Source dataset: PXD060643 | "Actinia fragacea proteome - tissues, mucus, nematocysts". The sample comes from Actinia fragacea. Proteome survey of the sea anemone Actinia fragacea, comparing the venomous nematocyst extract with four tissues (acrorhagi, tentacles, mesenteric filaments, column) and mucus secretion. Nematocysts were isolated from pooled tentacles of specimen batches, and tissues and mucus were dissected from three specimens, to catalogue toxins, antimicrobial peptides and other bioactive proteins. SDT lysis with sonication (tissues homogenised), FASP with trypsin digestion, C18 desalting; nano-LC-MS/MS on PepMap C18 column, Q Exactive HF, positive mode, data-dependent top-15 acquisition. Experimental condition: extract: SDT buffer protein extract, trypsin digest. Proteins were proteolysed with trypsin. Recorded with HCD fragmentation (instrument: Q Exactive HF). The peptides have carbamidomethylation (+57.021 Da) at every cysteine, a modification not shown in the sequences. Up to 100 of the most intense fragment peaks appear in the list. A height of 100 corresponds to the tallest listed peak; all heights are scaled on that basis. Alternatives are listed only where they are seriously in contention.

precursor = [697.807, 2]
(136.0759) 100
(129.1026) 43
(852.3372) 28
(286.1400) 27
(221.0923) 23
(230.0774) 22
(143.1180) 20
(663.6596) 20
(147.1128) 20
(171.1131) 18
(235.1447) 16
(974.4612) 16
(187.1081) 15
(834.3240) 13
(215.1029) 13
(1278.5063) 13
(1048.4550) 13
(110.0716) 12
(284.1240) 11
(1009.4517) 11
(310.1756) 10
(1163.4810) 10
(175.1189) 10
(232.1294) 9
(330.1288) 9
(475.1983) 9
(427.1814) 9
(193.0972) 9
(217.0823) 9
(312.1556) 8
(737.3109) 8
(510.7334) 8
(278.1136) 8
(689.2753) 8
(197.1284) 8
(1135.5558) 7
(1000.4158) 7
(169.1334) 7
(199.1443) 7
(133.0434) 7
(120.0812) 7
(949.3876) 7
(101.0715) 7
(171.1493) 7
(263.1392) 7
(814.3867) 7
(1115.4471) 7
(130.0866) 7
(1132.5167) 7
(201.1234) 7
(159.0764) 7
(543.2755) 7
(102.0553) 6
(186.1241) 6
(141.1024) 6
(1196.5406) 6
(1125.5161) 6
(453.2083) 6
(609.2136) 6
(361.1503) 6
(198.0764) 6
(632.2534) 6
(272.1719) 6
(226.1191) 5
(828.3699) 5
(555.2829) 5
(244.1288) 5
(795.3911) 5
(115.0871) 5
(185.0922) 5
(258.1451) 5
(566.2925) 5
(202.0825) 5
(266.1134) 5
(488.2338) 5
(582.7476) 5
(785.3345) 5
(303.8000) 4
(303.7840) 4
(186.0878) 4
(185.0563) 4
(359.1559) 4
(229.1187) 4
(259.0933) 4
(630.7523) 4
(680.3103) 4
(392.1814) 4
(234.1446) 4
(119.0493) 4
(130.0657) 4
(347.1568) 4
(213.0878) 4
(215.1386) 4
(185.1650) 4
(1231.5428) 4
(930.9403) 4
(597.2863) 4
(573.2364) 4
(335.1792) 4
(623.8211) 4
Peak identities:
| m/z | ion |
|---|---|
| 232.1294 | y2 +NV |
| 347.1568 | y3 +D |
| 543.2755 | y5 +PV |
| 1231.5428 | y12 |
| 221.0923 | b2 +YG |
| 278.1136 | b3 +G |
| 609.2136 | b6 +TDD |
| 737.3109 | b7 +K |
| 852.3372 | b8 +D |
| 949.3876 | b9 +P |
| 475.1983 | b9²⁺ |
| 1048.4550 | b10 +V |
| 1163.4810 | b11 +D |
| 215.1029 | y2-NH3 |
| 330.1288 | y3-NH3 |
| 361.1503 | b4-H2O |
| 834.3240 | b8-H2O |
| 573.2364 | b11-H2O²⁺ |
| 630.7523 | b12-NH3²⁺ |
| 193.0972 | a2 |
| 312.1556 | int(DPV) |
| 359.1559 | int(DDK) |
| 427.1814 | int(DPVD) |
| 136.0759 | imm Y |
Likeliest peptide: YGGTDDKDPVDNV, probability 99%
PTMs: none
Chemical formula: C58H87N15O25
Theoretical neutral mass: 1393.5998 Da
Bonds covered: 9 of 12
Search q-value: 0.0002
From protein: Deoxynucleoside triphosphate triphosphohydrolase SAMHD1-like (LOC116299487, A0A6P8I7M4)
Precursor neutral mass: 1393.599 Da